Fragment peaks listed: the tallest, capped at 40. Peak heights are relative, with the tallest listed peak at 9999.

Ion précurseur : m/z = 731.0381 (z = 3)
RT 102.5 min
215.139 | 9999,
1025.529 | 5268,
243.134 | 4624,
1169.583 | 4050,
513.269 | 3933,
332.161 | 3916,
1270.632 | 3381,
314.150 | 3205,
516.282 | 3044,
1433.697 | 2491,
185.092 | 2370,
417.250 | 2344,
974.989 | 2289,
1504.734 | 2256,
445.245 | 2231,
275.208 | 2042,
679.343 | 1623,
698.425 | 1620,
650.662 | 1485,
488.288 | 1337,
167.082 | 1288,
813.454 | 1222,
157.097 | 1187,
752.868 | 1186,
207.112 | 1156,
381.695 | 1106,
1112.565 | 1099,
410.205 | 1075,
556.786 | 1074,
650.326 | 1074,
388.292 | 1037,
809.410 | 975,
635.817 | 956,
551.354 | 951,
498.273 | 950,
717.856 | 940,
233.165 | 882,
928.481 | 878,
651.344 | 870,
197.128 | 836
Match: LEPSFIAYTGSPDDFYIKK [99%]
Mods: none
Theoretical neutral mass: 2190.0885 Da
Residues whose order the peaks leave open: L1-E2, P3-F5
What each peak is:
215.139 | 9999 "a2",
1025.529 | 5268 "y8",
243.134 | 4624 "b2",
1169.583 | 4050 "y10",
513.269 | 3933 "y8^2",
332.161 | 3916 "int(PSF)",
1270.632 | 3381 "y11",
314.150 | 3205 "int(PSF-H2O)",
516.282 | 3044 "int(PSFIA)",
1433.697 | 2491 "y12",
185.092 | 2370 "int(PS)",
417.250 | 2344 "n/a",
974.989 | 2289 "y17^2",
1504.734 | 2256 "y13",
445.245 | 2231 "int(PSFI)",
275.208 | 2042 "y2",
679.343 | 1623 "int(PSFIAY)",
698.425 | 1620 "y5",
650.662 | 1485 "y17^3+i",
488.288 | 1337 "n/a",
167.082 | 1288 "int(PS-H2O)",
813.454 | 1222 "y6",
157.097 | 1187 "int(PS-CO)",
752.868 | 1186 "y13^2",
207.112 | 1156 "n/a",
381.695 | 1106 "n/a",
1112.565 | 1099 "y9",
410.205 | 1075 "n/a",
556.786 | 1074 "y9^2",
650.326 | 1074 "y17^3",
388.292 | 1037 "y3",
809.410 | 975 "y14^2",
635.817 | 956 "y11^2",
551.354 | 951 "y4",
498.273 | 950 "n/a",
717.856 | 940 "n/a",
233.165 | 882 "n/a",
928.481 | 878 "y7",
651.344 | 870 "n/a",
197.128 | 836 "n/a"

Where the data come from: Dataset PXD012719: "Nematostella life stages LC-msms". Sample organism: Nematostella vectensis. The digesting enzyme was trypsin. The measurements used Q Exactive as the mass spectrometer and HCD for fragmentation.